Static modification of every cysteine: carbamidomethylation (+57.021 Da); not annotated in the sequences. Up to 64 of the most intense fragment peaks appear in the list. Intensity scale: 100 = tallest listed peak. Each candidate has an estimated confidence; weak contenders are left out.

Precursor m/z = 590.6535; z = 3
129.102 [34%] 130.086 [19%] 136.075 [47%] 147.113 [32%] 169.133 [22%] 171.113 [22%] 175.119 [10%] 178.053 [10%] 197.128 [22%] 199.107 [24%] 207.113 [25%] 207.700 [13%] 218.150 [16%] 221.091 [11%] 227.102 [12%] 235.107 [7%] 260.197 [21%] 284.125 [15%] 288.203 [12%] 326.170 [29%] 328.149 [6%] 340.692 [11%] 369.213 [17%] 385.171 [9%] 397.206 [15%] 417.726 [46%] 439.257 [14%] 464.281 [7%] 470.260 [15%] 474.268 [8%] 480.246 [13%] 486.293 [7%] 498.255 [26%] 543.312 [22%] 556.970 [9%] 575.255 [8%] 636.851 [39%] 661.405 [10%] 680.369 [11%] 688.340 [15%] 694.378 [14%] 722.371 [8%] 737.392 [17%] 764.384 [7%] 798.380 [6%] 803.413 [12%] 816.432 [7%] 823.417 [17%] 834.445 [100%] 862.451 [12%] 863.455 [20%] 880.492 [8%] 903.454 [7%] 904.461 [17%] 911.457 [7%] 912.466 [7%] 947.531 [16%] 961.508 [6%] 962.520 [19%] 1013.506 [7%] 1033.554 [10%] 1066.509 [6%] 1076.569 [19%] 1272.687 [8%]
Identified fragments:
mz,ion
147.113,y1
260.197,y2
486.293,y4
543.312,y5
680.369,y6
340.692,y6++
737.392,y7
834.445,y8
417.726,y8++
947.531,y9
474.268,y9++
1076.569,y10
1272.687,y12
636.851,y12++
556.970,y16+++
199.107,b2
328.149,b3
385.171,b4
498.255,b5
694.378,b7
823.417,b8
1033.554,b10
129.102,y1-H2O
130.086,y1-NH3
816.432,y8-H2O
480.246,b5-H2O
803.413,b16-H2O++
171.113,a2
470.260,a5
169.133,int PV-CO
197.128,int PV
227.102,int PE
284.125,int PEG
326.170,int PVE
397.206,int PEGL
439.257,int LPVE
575.255,int PGHGPE
Potential peptides:
  TPEGLPVELPGHGPELK	almost certain
Formula: C80H128N20O25; Calculated mass: 1768.9359 Da; Precursor mass error: +1.5 ppm; Bond coverage: 14 of 16; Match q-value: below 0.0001; Source protein: Ribosomal RNA small subunit methyltransferase H (rsmH, A0A9R0UBN4); Neutral mass: 1768.939 Da

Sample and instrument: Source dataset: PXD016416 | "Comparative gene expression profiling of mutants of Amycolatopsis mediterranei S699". Source organism: Amycolatopsis mediterranei S699. Recorded for this sample: material: cells. The protein sample was treated with trypsin for digestion. What were the spectra measured on? Q Exactive.